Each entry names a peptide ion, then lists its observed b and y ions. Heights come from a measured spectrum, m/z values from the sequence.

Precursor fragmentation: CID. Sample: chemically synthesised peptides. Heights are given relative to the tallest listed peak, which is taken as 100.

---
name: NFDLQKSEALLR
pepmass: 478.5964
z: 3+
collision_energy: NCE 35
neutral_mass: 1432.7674
mz: [175.12, 201.15, 236.67, 262.12, 288.20, 301.19, 344.70, 373.70, 377.15, 401.29, 408.75, 417.21, 472.32, 490.23, 517.25, 529.32, 573.79, 586.84, 601.37, 618.29, 660.37, 688.40, 746.38, 816.49, 833.42, 944.55, 962.46, 1033.49, 1146.58]
intensity: [2, 1, 1, 11, 4, 1, 1, 1, 3, 6, 4, 2, 15, 1, 3, 16, 2, 100, 4, 2, 9, 3, 1, 1, 1, 1, 1, 1, 1]
ann: ["y1", "y3++", "y4++", "b2", "y2", "y5++", "y6++", "b6++", "b3", "y3", "y7++", "b7++", "y4", "b4", "b9++", "y9++", "b10++", "y10++", "y5", "b5", "y11++", "y6", "b6", "y7", "b7", "y8", "b8", "b9", "b10"]

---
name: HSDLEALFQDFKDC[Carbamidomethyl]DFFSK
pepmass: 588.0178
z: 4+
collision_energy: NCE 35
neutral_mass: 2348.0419
mz: [191.11, 225.10, 227.11, 234.14, 291.63, 322.16, 327.15, 340.13, 349.49, 381.21, 383.69, 398.51, 402.17, 436.86, 453.21, 457.22, 479.54, 516.24, 521.25, 528.57, 566.26, 578.77, 582.25, 597.27, 607.93, 643.31, 652.30, 653.29, 654.78, 670.65, 716.35, 718.81, 738.00, 766.37, 773.86, 792.35, 803.34, 848.89, 853.88, 884.41, 911.39, 913.44, 918.37, 948.93, 984.93, 1005.47, 1041.50, 1046.46, 1058.46, 1062.98, 1101.98, 1156.53, 1193.53, 1303.60, 1308.56]
intensity: [1, 1, 2, 1, 2, 1, 11, 2, 1, 3, 32, 1, 3, 3, 8, 42, 11, 5, 9, 38, 42, 15, 26, 8, 1, 2, 4, 45, 33, 2, 2, 69, 1, 41, 5, 100, 2, 9, 1, 11, 1, 3, 2, 1, 1, 1, 1, 1, 1, 1, 1, 1, 1, 1, 1]
ann: ["y3++", "b2", "b4++", "y2", "b5++", "y5++", "b6++", "b3", "y8+++", "y3", "b7++", "y9+++", "y6++", "y10+++", "b4", "b8++", "y11+++", "b13+++", "b9++", "y12+++", "y13+++", "b10++", "b5", "y9++", "b15+++", "y5", "b11++", "b6", "y10++", "y16+++", "b12++", "y11++", "y18+++", "b7", "b13++", "y12++", "y6", "y13++", "b14++", "y14++", "b15++", "b8", "y7", "y15++", "b16++", "y16++", "b9", "y8", "b17++", "y17++", "b18++", "b10", "y9", "b11", "y10"]

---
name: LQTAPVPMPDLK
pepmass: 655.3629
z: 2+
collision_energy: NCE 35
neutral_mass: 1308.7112
mz: [242.15, 260.20, 343.20, 350.69, 375.22, 400.22, 414.23, 448.75, 472.28, 484.27, 511.29, 534.79, 598.82, 603.32, 610.36, 700.37, 707.41, 799.44, 838.45, 896.49, 935.50, 967.53, 1050.53, 1068.58, 1163.61, 1196.63]
intensity: [14, 6, 7, 1, 1, 1, 15, 3, 12, 1, 1, 1, 1, 1, 14, 32, 1, 2, 7, 100, 1, 16, 8, 44, 3, 1]
ann: ["b2", "y2", "b3", "y6++", "y3", "y7++", "b4", "y8++", "y4", "y9++", "b5", "y10++", "y11++", "y5", "b6", "y6", "b7", "y7", "b8", "y8", "b9", "y9", "b10", "y10", "b11", "y11"]

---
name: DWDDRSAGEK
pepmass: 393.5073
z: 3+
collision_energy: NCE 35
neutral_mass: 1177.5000
mz: [147.11, 167.09, 246.13, 276.16, 302.11, 324.18, 333.18, 344.64, 381.69, 404.21, 417.14, 423.67, 439.20, 452.18, 491.25, 516.70, 532.17, 532.24, 647.35, 688.27, 762.37, 775.30, 846.34, 903.36]
intensity: [1, 1, 1, 1, 17, 3, 4, 2, 64, 23, 3, 1, 100, 2, 2, 2, 4, 4, 1, 1, 1, 1, 1, 1]
ann: ["y1", "y3++", "y5++", "y2", "b2", "y6++", "y3", "b5++", "y7++", "y4", "b3", "b7++", "y8++", "b8++", "y5", "b9++", "b4", "y9++", "y6", "b5", "y7", "b6", "b7", "b8"]